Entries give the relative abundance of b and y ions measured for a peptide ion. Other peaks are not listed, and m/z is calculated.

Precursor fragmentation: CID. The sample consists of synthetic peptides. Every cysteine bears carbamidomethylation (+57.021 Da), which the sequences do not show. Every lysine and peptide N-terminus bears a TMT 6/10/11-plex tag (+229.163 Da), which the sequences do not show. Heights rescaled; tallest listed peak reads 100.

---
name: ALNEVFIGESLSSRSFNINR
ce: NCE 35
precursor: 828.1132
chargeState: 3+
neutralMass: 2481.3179
MZ: [289.162, 301.207, 402.246, 414.291, 453.749, 497.265, 516.289, 528.334, 540.781, 597.323, 640.839, 657.377, 663.357, 705.360, 733.871, 750.389, 756.445, 790.413, 863.947, 866.975, 903.514, 906.490, 910.491, 913.481, 978.003, 984.025, 993.522, 1016.598, 1035.024, 1041.047, 1073.619, 1080.554, 1091.566, 1097.589, 1154.610, 1193.639, 1202.662, 1280.671, 1289.694, 1402.778, 1466.735]
i: [3, 14, 3, 12, 1, 5, 8, 18, 3, 6, 55, 66, 11, 5, 13, 33, 74, 12, 24, 18, 70, 5, 6, 57, 18, 15, 5, 28, 51, 26, 12, 2, 56, 25, 100, 2, 25, 3, 4, 1, 1]
annotation: ["y(2)+", "b(1)+", "y(3)+", "b(2)+", "y(7)++", "y(8)++", "y(4)+", "b(3)+", "y(9)++", "y(10)++", "y(11)++", "b(4)+", "y(5)+", "y(12)++", "y(13)++", "y(6)+", "b(5)+", "y(14)++", "y(15)++", "b(14)++", "b(6)+", "y(7)+", "b(15)++", "y(16)++", "y(17)++", "b(16)++", "y(8)+", "b(7)+", "y(18)++", "b(17)++", "b(8)+", "y(9)+", "y(19)++", "b(18)++", "b(19)++", "y(10)+", "b(9)+", "y(11)+", "b(10)+", "b(11)+", "y(13)+"]

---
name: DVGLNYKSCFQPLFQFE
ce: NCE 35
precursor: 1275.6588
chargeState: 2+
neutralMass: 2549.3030
MZ: [444.266, 501.287, 570.256, 614.371, 668.387, 728.414, 748.403, 780.393, 821.937, 830.424, 885.966, 891.477, 908.451, 934.492, 968.977, 991.034, 1055.520, 1064.569, 1128.598, 1202.132, 1248.735, 1335.767, 1495.798, 1642.866, 1659.840, 1770.925, 1822.904, 1936.947, 1981.062]
i: [2, 3, 2, 5, 1, 9, 6, 22, 11, 8, 100, 6, 3, 14, 3, 68, 9, 56, 93, 33, 16, 6, 4, 18, 9, 73, 5, 4, 5]
annotation: ["b(2)+", "b(3)+", "y(4)+", "b(4)+", "b(8)++", "b(5)+", "b(9)++", "y(6)+", "b(10)++", "y(11)++", "b(11)++", "b(6)+", "y(7)+", "b(12)++", "y(13)++", "b(13)++", "y(8)+", "b(14)++", "b(15)++", "b(16)++", "b(7)+", "b(8)+", "b(9)+", "b(10)+", "y(11)+", "b(11)+", "y(12)+", "y(13)+", "b(13)+"]

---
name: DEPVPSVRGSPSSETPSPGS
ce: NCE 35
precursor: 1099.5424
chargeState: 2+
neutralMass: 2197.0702
MZ: [345.197, 347.156, 444.209, 474.240, 545.257, 571.292, 627.338, 670.361, 719.380, 762.896, 767.414, 814.400, 827.418, 854.446, 862.926, 877.942, 926.468, 945.416, 953.514, 969.984, 1018.510, 1032.448, 1047.021, 1109.615, 1166.637, 1245.571, 1253.669, 1344.639, 1350.721, 1431.671, 1437.754, 1524.786, 1528.724, 1627.792, 1653.828, 1724.845, 1754.876, 1853.888, 1938.961]
i: [30, 1, 8, 46, 5, 18, 1, 46, 3, 4, 1, 6, 61, 7, 1, 52, 13, 10, 8, 100, 3, 4, 27, 9, 4, 11, 18, 5, 1, 4, 6, 3, 75, 3, 16, 59, 24, 22, 5]
annotation: ["b(1)+", "y(4)+", "y(5)+", "b(2)+", "y(6)+", "b(3)+", "b(10)++", "b(4)+", "b(12)++", "b(13)++", "b(5)+", "y(17)++", "b(14)++", "b(6)+", "y(18)++", "b(15)++", "b(16)++", "y(10)+", "b(7)+", "b(17)++", "b(18)++", "y(11)+", "b(19)++", "b(8)+", "b(9)+", "y(13)+", "b(10)+", "y(14)+", "b(11)+", "y(15)+", "b(12)+", "b(13)+", "y(16)+", "y(17)+", "b(14)+", "y(18)+", "b(15)+", "y(19)+", "b(17)+"]

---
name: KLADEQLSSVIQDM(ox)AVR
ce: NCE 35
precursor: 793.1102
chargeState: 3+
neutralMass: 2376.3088
MZ: [386.278, 443.792, 474.253, 492.260, 508.313, 572.342, 587.428, 607.287, 628.884, 672.400, 681.856, 715.916, 735.345, 746.377, 765.451, 771.549, 821.993, 848.429, 886.022, 886.576, 943.535, 947.498, 1015.619, 1017.053, 1034.530, 1052.572, 1102.106, 1121.562, 1234.646, 1256.761, 1362.705, 1430.826, 1491.747]
i: [2, 17, 2, 4, 6, 17, 1, 3, 21, 12, 1, 10, 7, 1, 23, 100, 6, 10, 3, 3, 10, 4, 1, 3, 5, 2, 4, 8, 2, 2, 1, 1, 4]
annotation: ["b(3)++", "b(4)++", "y(8)++", "y(4)+", "b(5)++", "b(6)++", "b(1)+", "y(5)+", "b(7)++", "b(8)++", "y(12)++", "b(9)++", "y(6)+", "y(13)++", "b(10)++", "b(3)+", "b(11)++", "y(7)+", "b(12)++", "b(4)+", "b(13)++", "y(8)+", "b(5)+", "b(14)++", "y(9)+", "b(15)++", "b(16)++", "y(10)+", "y(11)+", "b(7)+", "y(12)+", "b(9)+", "y(13)+"]

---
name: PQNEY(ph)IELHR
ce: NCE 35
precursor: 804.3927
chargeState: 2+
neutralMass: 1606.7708
MZ: [312.178, 327.223, 425.262, 455.282, 520.234, 554.305, 569.324, 577.255, 641.285, 667.389, 698.367, 717.337, 910.418, 941.397, 1039.461, 1054.481, 1153.504, 1183.523, 1281.562, 1296.607, 1433.666]
i: [21, 1, 64, 27, 10, 21, 26, 5, 2, 16, 54, 42, 42, 26, 17, 25, 28, 100, 5, 69, 76]
annotation: ["y(2)+", "b(1)+", "y(3)+", "b(2)+", "y(7)++", "y(4)+", "b(3)+", "y(8)++", "y(9)++", "y(5)+", "b(4)+", "b(9)++", "y(6)+", "b(5)+", "y(7)+", "b(6)+", "y(8)+", "b(7)+", "y(9)+", "b(8)+", "b(9)+"]

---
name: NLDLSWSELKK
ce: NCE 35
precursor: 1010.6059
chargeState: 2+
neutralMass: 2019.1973
MZ: [344.213, 376.276, 457.297, 531.850, 572.324, 668.405, 685.408, 724.948, 733.534, 772.440, 782.461, 822.972, 839.003, 846.618, 958.520, 975.660, 1045.552, 1062.692, 1174.594, 1248.772, 1287.678, 1335.804, 1448.888, 1563.915, 1644.936, 1676.999]
i: [7, 14, 8, 1, 100, 6, 11, 77, 25, 33, 11, 15, 7, 25, 12, 12, 8, 33, 14, 27, 15, 39, 74, 14, 22, 7]
annotation: ["b(1)+", "y(1)+", "b(2)+", "y(5)++", "b(3)+", "y(7)++", "b(4)+", "y(8)++", "y(2)+", "b(5)+", "y(9)++", "b(10)++", "y(10)++", "y(3)+", "b(6)+", "y(4)+", "b(7)+", "y(5)+", "b(8)+", "y(6)+", "b(9)+", "y(7)+", "y(8)+", "y(9)+", "b(10)+", "y(10)+"]

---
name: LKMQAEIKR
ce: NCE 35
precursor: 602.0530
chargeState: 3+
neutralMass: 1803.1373
MZ: [175.119, 323.234, 343.254, 350.760, 387.755, 416.280, 423.274, 480.309, 487.303, 515.828, 532.377, 552.823, 580.349, 636.891, 645.461, 700.512, 731.452, 774.503, 815.520, 831.553, 845.541, 959.611, 973.599, 1030.648, 1104.640, 1159.691, 1272.775]
i: [10, 48, 10, 10, 5, 29, 7, 24, 10, 19, 5, 7, 57, 14, 17, 10, 19, 10, 100, 2, 5, 5, 2, 2, 7, 14, 2]
annotation: ["y(1)+", "y(3)++", "b(1)+", "b(2)++", "y(4)++", "b(3)++", "y(5)++", "b(4)++", "y(6)++", "b(5)++", "y(2)+", "y(7)++", "b(6)++", "b(7)++", "y(3)+", "b(2)+", "y(8)++", "y(4)+", "b(8)++", "b(3)+", "y(5)+", "b(4)+", "y(6)+", "b(5)+", "y(7)+", "b(6)+", "b(7)+"]